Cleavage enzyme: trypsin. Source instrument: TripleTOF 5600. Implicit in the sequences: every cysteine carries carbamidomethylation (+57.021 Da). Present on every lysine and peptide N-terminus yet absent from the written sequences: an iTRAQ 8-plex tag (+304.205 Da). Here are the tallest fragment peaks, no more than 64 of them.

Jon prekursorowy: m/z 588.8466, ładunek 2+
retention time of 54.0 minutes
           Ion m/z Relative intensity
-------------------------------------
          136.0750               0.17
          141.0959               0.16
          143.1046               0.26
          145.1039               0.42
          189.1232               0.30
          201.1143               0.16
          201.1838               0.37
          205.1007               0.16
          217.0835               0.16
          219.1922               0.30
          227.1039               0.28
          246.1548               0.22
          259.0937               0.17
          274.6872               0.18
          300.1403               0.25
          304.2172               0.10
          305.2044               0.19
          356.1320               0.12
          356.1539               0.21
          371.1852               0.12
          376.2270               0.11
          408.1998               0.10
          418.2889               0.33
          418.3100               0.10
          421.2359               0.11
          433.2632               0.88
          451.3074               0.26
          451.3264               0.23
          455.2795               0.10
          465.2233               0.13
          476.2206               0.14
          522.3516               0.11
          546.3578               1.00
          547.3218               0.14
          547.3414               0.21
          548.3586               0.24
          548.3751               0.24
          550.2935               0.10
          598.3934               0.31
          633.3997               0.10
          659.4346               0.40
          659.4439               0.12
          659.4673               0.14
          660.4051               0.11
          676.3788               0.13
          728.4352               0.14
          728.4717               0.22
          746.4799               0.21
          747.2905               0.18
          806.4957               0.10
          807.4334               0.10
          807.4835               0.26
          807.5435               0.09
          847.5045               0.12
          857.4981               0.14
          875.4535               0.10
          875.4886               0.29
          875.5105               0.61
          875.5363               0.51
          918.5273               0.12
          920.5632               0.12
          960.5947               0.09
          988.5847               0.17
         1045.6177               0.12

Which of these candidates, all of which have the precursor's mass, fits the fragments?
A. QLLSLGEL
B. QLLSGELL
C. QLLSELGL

Option: C; peptide: QLLSELGL.

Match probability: 99%
Peak identities:
189.1232 → y2
433.2632 → b1
546.3578 → b2
659.4439 → b3
746.4799 → b4
875.5105 → b5
988.5847 → b6
1045.6177 → b7
728.4717 → b4-H2O
857.4981 → b5-H2O